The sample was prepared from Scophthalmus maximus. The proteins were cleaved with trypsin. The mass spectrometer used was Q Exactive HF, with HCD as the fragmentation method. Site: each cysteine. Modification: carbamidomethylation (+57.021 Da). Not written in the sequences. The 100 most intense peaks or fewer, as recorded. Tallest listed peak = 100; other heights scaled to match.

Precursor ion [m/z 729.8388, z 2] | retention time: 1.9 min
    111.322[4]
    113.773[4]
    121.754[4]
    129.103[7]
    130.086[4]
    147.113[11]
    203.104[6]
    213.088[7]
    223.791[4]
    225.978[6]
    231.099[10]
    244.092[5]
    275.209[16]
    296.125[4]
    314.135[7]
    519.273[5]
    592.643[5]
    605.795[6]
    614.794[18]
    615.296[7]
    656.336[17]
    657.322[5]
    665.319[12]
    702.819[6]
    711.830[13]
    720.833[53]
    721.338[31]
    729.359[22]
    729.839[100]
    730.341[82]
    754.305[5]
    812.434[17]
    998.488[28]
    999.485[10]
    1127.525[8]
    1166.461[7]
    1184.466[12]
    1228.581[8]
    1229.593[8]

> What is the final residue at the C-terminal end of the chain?
The residue is lysine (K).

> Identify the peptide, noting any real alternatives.
ETTEGEGVHEDKK (0.99)

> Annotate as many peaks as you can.
729.839 [precursor++] | 730.341 [precursor++ isotope] | 720.833 [precursor-H2O++] | 721.338 [precursor-H2O++ isotope] | 998.488 [y9] | 614.794 [y11++] | 812.434 [y7] | 656.336 [y5] | 275.209 [y2] | 1184.466 [b11] | 665.319 [y12++] | 147.113 [y1] | 999.485 [y9 isotope] | 231.099 [b2] | 1228.581 [y11] | 1127.525 [y10] | 1229.593 [y11 isotope] | 314.135 [b3-H2O] | 213.088 [b2-H2O] | 1166.461 [b11-H2O] | 615.296 [y11++ isotope] | 129.103 [y1-H2O] | 203.104 [a2] | 605.795 [y11-H2O++] | 519.273 [y4] | 244.092 [internal GEG] | 130.086 [y1-NH3]

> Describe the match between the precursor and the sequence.
m/z (calc) = 729.8390; error = -0.3 ppm.

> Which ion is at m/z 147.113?
m/z 147.113 corresponds to y1, i.e. the last residue (K), charge 1+.